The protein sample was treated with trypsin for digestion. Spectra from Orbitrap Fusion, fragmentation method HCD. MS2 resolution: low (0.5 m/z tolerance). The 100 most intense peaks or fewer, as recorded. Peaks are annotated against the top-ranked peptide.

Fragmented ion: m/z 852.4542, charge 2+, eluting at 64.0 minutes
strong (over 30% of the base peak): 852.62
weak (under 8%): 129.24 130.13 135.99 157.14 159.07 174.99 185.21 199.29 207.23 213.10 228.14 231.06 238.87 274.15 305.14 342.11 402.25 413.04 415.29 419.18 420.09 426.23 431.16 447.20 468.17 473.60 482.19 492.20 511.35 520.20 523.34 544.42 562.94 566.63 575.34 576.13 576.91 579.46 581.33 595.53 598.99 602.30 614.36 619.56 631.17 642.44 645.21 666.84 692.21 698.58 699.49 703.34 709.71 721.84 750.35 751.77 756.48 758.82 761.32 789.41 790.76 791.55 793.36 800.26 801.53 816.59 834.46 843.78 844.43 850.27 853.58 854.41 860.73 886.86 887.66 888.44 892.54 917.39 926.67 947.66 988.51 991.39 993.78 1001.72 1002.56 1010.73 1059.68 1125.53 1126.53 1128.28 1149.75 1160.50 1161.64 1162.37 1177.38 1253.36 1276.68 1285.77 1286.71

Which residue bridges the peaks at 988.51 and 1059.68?
Taking the difference yields 71.17, in agreement with alanine (A), residue mass 71.04.

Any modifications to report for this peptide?
No reportable modification.

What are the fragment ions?
174.99 is y1 +R | 419.18 is y3 +PF | 645.21 is y5 +PE | 844.43 is y8 +AGA | 1125.53 is y11 +PLA | 579.46 is b4 | 789.41 is b6 +PL | 988.51 is b9 +AAG | 1059.68 is b10 +A | 1285.77 is b12 +PE | 157.14 is y1-H2O | 305.14 is y2-NH3 | 402.25 is y3-NH3 | 129.24 is a1 | 843.78 is precursor-H2O²⁺ | 420.09 is y3 iso1 | 1126.53 is y11 iso1 | 1286.71 is b12 iso1

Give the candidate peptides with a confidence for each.
* RFFQPLAAGAPEPFR	secure, 99%